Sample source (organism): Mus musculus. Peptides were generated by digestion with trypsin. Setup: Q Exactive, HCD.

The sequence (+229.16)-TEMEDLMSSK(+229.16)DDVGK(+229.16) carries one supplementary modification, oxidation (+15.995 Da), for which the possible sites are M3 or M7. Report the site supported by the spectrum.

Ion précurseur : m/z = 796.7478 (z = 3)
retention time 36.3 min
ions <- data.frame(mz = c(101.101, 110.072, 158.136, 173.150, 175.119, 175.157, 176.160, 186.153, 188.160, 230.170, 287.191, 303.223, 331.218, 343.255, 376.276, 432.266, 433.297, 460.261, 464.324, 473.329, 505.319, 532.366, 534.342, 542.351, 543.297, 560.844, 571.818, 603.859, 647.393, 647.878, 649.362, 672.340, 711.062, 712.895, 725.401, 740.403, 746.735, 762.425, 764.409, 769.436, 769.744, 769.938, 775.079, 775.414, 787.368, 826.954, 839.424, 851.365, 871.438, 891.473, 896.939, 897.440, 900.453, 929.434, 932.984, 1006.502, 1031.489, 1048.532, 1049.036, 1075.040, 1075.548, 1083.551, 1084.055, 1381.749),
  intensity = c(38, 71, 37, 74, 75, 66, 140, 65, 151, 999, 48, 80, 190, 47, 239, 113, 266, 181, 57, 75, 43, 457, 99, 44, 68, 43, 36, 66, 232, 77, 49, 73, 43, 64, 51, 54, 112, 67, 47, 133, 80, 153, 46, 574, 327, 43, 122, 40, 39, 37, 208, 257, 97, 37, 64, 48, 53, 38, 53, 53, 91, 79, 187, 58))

The modification sits at M3, so the peptide is (+229.16)-TEM(+15.99)EDLMSSK(+229.16)DDVGK(+229.16). The assignment to M3 agrees with y9++ at 712.895, y10++ at 769.436 and y11++ at 826.954, while the assignment to M7 does not.

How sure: almost certain
Peak identities: whole tag 230.170, a1 303.223, b1 331.218, y1 376.276, a2 432.266, y2 433.297, b2 460.261, y3 532.366, b3-CH4SO 543.297, y7++ 603.859, y4 647.393, b4-CH4SO 672.340, y9++ 712.895, y5 762.425, y10++ 769.436, y10++ M+1 769.938, precursor-CH4SO+++ 775.414, b5-CH4SO 787.368, y11++ 826.954, b5 851.365, y12++ 891.473, b6-CH4SO 900.453, b7-CH4SO 1031.489